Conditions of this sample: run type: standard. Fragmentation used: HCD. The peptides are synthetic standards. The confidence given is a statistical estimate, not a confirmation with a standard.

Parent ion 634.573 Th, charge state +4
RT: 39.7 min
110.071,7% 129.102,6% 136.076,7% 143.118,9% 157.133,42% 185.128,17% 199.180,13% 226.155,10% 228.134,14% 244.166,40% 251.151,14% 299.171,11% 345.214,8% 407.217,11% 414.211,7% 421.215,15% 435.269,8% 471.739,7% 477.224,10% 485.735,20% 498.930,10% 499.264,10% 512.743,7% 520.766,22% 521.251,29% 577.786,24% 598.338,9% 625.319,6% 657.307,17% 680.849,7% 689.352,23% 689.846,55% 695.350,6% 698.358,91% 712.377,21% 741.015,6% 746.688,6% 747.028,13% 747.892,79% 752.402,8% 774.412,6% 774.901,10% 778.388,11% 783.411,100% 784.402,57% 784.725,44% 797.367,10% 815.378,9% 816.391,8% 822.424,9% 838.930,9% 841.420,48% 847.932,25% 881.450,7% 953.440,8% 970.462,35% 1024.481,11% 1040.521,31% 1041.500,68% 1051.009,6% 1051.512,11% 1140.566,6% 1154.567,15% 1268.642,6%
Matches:
1) ALLHYNEEAVQINPKC(+57.02)FYTPK (99%)
Modified residues: carbamidomethylation on C16 | Calculated mass: 2534.2628 Da | Intensity explained: 83% | Cleavages seen: 14 of 20 | Measured neutral mass: 2534.263 Da
Matched peaks: y13^2+ 783.411, y11^2+ 698.358, y12^2+ 747.892, b9 1041.500, y11-NH3^2+ 689.846, b7 841.420, a2 157.133, y2 244.166, b8 970.462, y8 1040.521, b9^2+ 521.251, y14^2+ 847.932, y9^2+ 577.786, y11-H2O^2+ 689.352, y8^2+ 520.766, b6 712.377, b8^2+ 485.735, b2 185.128, b7^2+ 421.215, y9 1154.567, LH internal 251.151, VQ internal 228.134, y18^3+ isotope 747.028, b9-NH3 1024.481, y17^2+ isotope 1051.512, AVQ internal 299.171, y12^3+ isotope 499.264, y12^3+ 498.930, y13-NH3^2+ 774.901, y2-H2O 226.155, y6-H2O 797.367, b8-NH3^2+ 477.224, y6 815.378, y14-H2O^2+ 838.930, b5 598.338, b4 435.269, y3 345.214, b8-NH3 953.440, Imm-H 110.071, b9-NH3^2+ 512.743, Imm-Y 136.076, LHY internal 414.211, b6-NH3 695.350, y18^3+ 746.688, b10 1140.566, y10-H2O^2+ 625.319, y17^2+ 1051.009, y1-H2O 129.102, y13-H2O^2+ 774.412